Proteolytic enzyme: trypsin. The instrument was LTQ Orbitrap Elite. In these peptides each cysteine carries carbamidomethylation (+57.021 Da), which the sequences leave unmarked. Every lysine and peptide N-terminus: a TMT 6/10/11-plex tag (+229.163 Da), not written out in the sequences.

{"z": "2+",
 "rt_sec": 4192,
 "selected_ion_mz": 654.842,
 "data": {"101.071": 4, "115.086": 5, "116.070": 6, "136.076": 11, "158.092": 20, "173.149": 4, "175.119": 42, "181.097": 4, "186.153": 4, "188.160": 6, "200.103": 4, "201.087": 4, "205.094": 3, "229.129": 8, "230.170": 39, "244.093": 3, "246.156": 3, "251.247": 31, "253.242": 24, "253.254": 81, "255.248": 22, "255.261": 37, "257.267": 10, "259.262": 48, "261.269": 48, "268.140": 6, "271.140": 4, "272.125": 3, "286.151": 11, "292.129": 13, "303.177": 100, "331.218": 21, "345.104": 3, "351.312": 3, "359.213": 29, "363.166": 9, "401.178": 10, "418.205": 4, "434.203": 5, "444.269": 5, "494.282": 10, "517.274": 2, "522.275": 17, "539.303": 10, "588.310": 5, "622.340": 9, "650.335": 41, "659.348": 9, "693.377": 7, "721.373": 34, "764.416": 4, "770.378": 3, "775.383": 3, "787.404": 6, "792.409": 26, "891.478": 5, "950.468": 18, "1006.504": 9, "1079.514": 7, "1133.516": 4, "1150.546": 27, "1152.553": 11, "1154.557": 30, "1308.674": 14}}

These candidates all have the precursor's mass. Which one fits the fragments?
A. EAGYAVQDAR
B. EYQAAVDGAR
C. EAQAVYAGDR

Answer: B

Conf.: high, 99%
Interpreted peaks:
Imm-Q	101.071
Imm-Y	136.076
y1-NH3	158.092
y1	175.119
internal-QA	200.103
y2-NH3	229.129
whole tag	230.170
internal-DGA	244.093
y2	246.156
internal-QAA	271.140
internal-VDG	272.125
y3-NH3	286.151
internal-YQ	292.129
y3	303.177
a1	331.218
b1	359.213
internal-YQA	363.166
y4-NH3	401.178
y4	418.205
internal-YQAA	434.203
a2	494.282
y5	517.274
b2	522.275
y6	588.310
a3	622.340
b3	650.335
y7	659.348
a4	693.377
b4	721.373
a5	764.416
y8-NH3	770.378
b5-NH3	775.383
y8	787.404
b5	792.409
b6	891.478
y9	950.468
b7	1006.504
prec	1308.674